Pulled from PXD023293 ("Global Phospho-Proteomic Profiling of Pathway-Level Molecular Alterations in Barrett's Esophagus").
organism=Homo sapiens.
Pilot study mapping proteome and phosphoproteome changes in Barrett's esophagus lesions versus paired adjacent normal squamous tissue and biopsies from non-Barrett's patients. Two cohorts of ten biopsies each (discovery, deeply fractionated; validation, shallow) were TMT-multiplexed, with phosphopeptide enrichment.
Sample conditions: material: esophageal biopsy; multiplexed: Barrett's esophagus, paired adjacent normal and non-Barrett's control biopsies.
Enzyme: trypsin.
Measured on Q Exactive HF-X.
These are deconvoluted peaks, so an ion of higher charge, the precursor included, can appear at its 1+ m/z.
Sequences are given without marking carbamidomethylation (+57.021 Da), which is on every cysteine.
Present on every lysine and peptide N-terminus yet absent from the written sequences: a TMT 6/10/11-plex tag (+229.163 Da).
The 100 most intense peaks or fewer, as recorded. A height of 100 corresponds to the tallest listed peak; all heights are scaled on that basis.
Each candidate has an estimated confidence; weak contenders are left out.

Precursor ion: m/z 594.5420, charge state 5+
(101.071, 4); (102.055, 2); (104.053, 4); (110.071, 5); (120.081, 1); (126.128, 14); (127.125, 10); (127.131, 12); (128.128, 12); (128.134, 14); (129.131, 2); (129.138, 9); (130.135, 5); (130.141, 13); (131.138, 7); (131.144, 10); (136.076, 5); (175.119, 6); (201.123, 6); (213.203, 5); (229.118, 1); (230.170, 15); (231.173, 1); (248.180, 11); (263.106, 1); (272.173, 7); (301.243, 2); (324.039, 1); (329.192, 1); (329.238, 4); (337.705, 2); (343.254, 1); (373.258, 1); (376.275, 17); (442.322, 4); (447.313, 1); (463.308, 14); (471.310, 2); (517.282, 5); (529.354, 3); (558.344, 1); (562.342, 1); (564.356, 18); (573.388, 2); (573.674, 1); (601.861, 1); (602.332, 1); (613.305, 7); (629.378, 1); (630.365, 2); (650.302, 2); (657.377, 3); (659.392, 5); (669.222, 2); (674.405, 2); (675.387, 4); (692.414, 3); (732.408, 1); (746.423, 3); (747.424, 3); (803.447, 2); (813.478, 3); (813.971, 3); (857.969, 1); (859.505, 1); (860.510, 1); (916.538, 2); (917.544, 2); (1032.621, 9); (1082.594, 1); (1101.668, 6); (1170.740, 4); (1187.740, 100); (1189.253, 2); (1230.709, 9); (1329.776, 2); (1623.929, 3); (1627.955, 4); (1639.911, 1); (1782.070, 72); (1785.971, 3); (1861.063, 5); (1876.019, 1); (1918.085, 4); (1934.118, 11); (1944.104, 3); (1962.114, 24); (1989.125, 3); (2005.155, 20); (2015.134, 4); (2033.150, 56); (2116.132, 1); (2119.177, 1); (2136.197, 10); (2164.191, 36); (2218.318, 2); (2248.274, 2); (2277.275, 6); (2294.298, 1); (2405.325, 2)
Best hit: LVYSILEGQPYFSIEPETAIIK
Reliability: about even
Close rivals: DSRPASPAGALKPGRLSEEQSK [less likely]
Peak identities under the best match:
101.071: immonium Q
102.055: immonium E
120.081: immonium F
126.128: reporter ion
127.125: reporter ion
127.131: reporter ion
128.128: reporter ion
128.134: reporter ion
129.131: reporter ion
129.138: reporter ion
130.135: reporter ion
130.141: reporter ion
131.138: reporter ion
131.144: reporter ion
136.076: immonium Y
230.170: intact tag
231.173: intact tag+i
343.254: b1
376.275: y1
442.322: b2
674.405: b4-H2O
692.414: b4
1082.594: y17^2
1329.776: b10
1639.911: b12
2164.191: y17
2277.275: y18